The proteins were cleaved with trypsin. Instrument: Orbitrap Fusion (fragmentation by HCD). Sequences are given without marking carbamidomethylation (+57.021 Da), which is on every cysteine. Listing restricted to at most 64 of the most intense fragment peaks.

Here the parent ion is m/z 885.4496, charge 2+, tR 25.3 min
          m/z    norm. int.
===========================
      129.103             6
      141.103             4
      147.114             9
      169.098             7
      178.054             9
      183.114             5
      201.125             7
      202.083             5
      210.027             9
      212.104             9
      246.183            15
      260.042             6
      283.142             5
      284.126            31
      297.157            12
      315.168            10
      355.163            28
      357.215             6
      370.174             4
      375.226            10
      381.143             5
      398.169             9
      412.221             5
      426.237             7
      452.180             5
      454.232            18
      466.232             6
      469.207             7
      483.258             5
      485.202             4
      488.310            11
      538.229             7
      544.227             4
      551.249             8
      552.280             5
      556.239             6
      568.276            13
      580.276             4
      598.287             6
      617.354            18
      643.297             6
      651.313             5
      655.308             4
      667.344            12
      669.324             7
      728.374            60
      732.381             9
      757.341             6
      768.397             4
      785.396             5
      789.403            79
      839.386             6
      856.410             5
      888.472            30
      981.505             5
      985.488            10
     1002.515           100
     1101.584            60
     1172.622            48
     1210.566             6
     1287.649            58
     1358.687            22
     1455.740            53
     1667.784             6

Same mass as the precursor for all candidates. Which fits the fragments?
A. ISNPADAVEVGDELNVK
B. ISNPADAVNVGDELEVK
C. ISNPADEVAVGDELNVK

Answer: B (ISNPADAVNVGDELEVK). A count of matched b and y ions gives 17 for A, 24 for B and 13 for C.

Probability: 0.99
Fragment annotation: y9 = 1002.515, y7 = 789.403, y14 2+ = 728.374, y10 = 1101.584, y12 = 1287.649, y14 = 1455.740, y11 = 1172.622, int PAD = 284.126, y8 = 888.472, int PADA = 355.163, y13 = 1358.687, y5 = 617.354, int PADAV = 454.232, y2 = 246.183, int PADAVN = 568.276, b3-H2O = 297.157, y4 = 488.310, b3 = 315.168, y3 = 375.226, y9-NH3 = 985.488, int NPAD = 398.169, int NP = 212.104, y1 = 147.114, y6 = 732.381, b7 = 669.324, b2 = 201.125, int PA = 169.098, y3-H2O = 357.215, b6 = 598.287, y1-H2O = 129.103, b5-NH3 = 466.232, b7-H2O = 651.313, b5 = 483.258, b2-H2O = 183.114, b4 = 412.221, y15 2+ = 785.396, int SN = 202.083, int NPA = 283.142, b10 = 981.505, b6-H2O = 580.276, b8 = 768.397, int SNPA = 370.174, int PA-CO = 141.103